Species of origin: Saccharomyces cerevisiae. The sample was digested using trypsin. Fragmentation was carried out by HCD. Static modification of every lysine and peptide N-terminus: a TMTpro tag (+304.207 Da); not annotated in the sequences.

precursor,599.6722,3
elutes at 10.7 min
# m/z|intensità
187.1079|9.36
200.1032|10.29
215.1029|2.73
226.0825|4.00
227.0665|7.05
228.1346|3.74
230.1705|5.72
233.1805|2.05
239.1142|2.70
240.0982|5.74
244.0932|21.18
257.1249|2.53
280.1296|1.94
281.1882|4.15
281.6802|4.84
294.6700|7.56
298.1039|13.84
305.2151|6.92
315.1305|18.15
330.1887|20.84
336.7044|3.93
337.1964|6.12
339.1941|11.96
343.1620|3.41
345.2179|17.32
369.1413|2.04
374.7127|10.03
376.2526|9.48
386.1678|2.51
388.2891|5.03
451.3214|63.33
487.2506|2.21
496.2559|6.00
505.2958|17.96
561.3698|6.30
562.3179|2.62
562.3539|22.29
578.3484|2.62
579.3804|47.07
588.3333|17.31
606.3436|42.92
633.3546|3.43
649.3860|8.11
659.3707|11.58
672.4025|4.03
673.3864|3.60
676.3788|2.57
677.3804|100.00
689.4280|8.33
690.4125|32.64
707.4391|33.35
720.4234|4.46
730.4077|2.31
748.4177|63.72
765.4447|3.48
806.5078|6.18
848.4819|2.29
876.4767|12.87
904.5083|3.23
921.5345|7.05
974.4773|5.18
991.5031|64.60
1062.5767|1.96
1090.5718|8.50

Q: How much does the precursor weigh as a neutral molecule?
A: First m/z − 1.00728, then × 3: 1795.995 Da.

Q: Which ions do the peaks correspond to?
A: y1 +K = 451.3214, y2 +Q = 579.3804, y3 +Q = 707.4391, y4 +V = 806.5078, y5 +D = 921.5345, b1 +A = 376.2526, b2 +E = 505.2958, b3 +T = 606.3436, b4 +A = 677.3804, b5 +A = 748.4177, b6 +Q = 876.4767, b7 +D = 991.5031, b8 +V = 1090.5718, y2-H2O = 561.3698, y2-NH3 = 562.3539, y2-NH3++ = 281.6802, y3-H2O = 689.4280, y3-NH3 = 690.4125, y5-NH3 = 904.5083, b3-H2O = 588.3333, b4-H2O = 659.3707, b5-H2O = 730.4077, b7-NH3 = 974.4773, a3 = 578.3484, a4 = 649.3860, a5 = 720.4234, a6 = 848.4819, a8 = 1062.5767, int(DV-CO) = 187.1079, int(AQ) = 200.1032, int(DV) = 215.1029, int(VQ) = 228.1346, int(QD) = 244.0932, int(QQ) = 257.1249, int(AQD) = 315.1305, int(QDV) = 343.1620, int(AAQD) = 386.1678, intact tag = 305.2151

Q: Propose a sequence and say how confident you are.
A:
1) AETAAQDVQQK (99%)

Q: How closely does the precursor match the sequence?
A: The theoretical m/z is 599.6715, which gives an error of +1.2 ppm.

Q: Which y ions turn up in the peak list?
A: y1, y2, y3, y4 and y5.

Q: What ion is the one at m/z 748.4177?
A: The annotation at m/z 748.4177 is b5, which stands for the first 5 residues (AETAA), charge 1+.